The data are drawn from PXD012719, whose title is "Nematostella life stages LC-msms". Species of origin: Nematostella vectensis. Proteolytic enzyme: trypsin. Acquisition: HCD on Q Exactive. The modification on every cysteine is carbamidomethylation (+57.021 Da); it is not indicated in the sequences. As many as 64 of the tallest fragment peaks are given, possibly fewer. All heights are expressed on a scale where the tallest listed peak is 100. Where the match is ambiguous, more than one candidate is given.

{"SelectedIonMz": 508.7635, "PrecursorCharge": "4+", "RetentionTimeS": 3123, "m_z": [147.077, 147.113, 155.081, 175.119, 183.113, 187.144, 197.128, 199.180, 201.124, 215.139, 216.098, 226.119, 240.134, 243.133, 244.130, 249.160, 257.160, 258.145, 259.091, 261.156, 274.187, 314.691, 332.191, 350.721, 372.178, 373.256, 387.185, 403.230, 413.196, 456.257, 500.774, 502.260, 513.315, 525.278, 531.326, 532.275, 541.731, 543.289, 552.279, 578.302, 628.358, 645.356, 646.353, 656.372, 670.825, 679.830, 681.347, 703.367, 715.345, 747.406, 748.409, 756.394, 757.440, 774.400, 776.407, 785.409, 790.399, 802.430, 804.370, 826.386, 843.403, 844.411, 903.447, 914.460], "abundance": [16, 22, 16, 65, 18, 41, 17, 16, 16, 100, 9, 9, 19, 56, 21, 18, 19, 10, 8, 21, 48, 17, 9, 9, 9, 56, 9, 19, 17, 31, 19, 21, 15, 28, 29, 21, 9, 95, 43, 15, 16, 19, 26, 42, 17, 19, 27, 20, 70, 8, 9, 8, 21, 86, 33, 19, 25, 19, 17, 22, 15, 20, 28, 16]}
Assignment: ARLDSLEEKQESDGTVVR (prob. 99%)
Modified residues: none
Bond coverage: 10 of 17
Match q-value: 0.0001
Observed mass: 2031.025 Da
Order not shown by the fragments: A1-D4, K9-S12, G14-T15
Labelled peaks:
y1 175.119
y2 274.187
y3 373.256
y5 531.326
y6 646.353
b4 456.257
b5 543.289
b6 656.372
b7 785.409
b8 914.460
y2-NH3 257.160
y5-H2O 513.315
y8-H2O 844.411
y12-H2O++ 679.830
b5-H2O 525.278
internal GTV-H2O 240.134
internal GTV 258.145
internal LEE 372.178
internal EEK 387.185